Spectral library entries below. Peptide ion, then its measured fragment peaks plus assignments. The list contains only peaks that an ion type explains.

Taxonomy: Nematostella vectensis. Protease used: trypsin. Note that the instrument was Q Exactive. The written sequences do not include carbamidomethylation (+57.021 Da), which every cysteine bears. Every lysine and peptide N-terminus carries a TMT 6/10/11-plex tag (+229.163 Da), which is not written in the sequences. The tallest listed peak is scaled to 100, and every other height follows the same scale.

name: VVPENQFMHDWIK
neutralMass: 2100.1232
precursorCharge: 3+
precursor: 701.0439
MZ: [101.0703,102.0541,104.0520,110.0702,120.0796,159.0897,169.1315,197.1264,230.1673,243.1057,253.0900,269.1032,301.2402,329.2345,341.1412,376.2711,400.3074,428.3024,439.1662,469.1983,489.3542,626.3992,654.3953,675.4306,768.4343,790.4548,837.4155,868.5001,886.9413,896.4934,927.5143,1043.5629,1058.5537,1174.6036,1426.6781]
I: [12,6,12,100,79,8,8,6,72,7,21,5,7,23,9,62,4,53,5,5,29,3,20,32,14,27,3,4,3,26,22,11,5,11,9]
assignment: ["imm Q","imm E","imm M","imm H","imm F","imm W","internal-VP-CO","internal-VP","whole tag","internal-NQ","internal-HD","internal-MH","a1","b1","internal-PEN","y1","a2","b2","internal-HDW","internal-PENQ","y2","a4","b4","y3","b5","y4","y11²⁺","a6","y12²⁺","b6","y5","b7","y6","b8","b10"]
How sure: 0.99

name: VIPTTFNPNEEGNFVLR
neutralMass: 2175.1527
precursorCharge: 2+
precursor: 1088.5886
MZ: [112.0865,120.0806,157.1076,175.1179,181.0964,199.1071,212.1020,230.1693,262.1178,271.1753,282.1441,288.2020,300.1542,301.2425,329.2373,341.1452,414.3263,442.3211,534.3386,539.3741,561.2648,640.4224,641.2498,705.4012,741.4688,834.4460,888.5365,945.4751,963.4849,1002.5767,1174.5824,1271.6055,1288.6191,1435.6842,1536.7336,1637.7838,1734.8387,1847.9161]
I: [2,7,1,19,2,3,3,80,2,2,3,4,1,39,100,2,13,59,2,1,2,2,1,8,4,6,3,2,2,5,14,2,4,4,3,2,15,2]
assignment: ["imm R-NH3","imm F","y1-H2O","y1","internal-PT-H2O","internal-PT","internal-NP","whole tag","internal-FN","y2-NH3","internal-PTT-H2O","y2","internal-PTT","a1","b1","internal-PNE","a2","b2","y4","b3","internal-PTTFN","b4","internal-PNEEGN","y6","b5","y7","b6","y8-H2O","y8","b7","y10","y11-NH3","y11","y12","y13","y14","y15","y16"]
How sure: 0.99

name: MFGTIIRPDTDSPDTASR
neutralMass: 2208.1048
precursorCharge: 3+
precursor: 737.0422
MZ: [112.0868,120.0806,157.1079,158.0918,175.1184,185.0915,213.0862,230.1694,245.1236,262.1500,296.1227,314.1332,316.1598,333.2143,361.2093,416.2230,417.2052,429.1603,434.2344,508.2772,516.1923,532.2341,549.2606,565.2973,629.2867,638.3501,666.3459,731.0368,733.3447,751.4347,761.4166,779.4293,848.3693,892.5139,931.4032,949.4186,1020.6196,1031.5930,1048.6139,1064.4467,1143.4877,1161.4985,1260.6925,1300.5685,1476.7666,1535.8049,1563.7986,1701.8243,1775.8760,1848.9041,1858.9124,1876.9265,1947.9711,2016.9795]
I: [18,8,4,17,54,4,14,73,18,7,5,6,5,17,25,5,3,4,100,7,3,3,4,6,3,4,32,9,69,6,5,27,7,11,3,36,7,9,25,4,3,36,53,6,54,3,17,5,41,15,5,6,4,3]
assignment: ["imm R-NH3","imm F","y1-H2O","y1-NH3","y1","internal-SP","internal-PD","whole tag","y2-NH3","y2","internal-PDT-H2O","internal-PDT","y3-NH3","a1","b1","y4-H2O","y4-NH3","internal-PDTD","y4","b2","internal-PDTDS","y5-NH3","y5","b3","y6-NH3","a4","b4","precursor-H2O³⁺","y7","a5","b5-H2O","b5","y8","b6","y9-H2O","y9","a7","b7-NH3","b7","y10","y11-H2O","y11","b9","y12-NH3","b11","a12","b12","y16","b14","y17","b15-H2O","b15","b16","b17-H2O"]
How sure: 0.99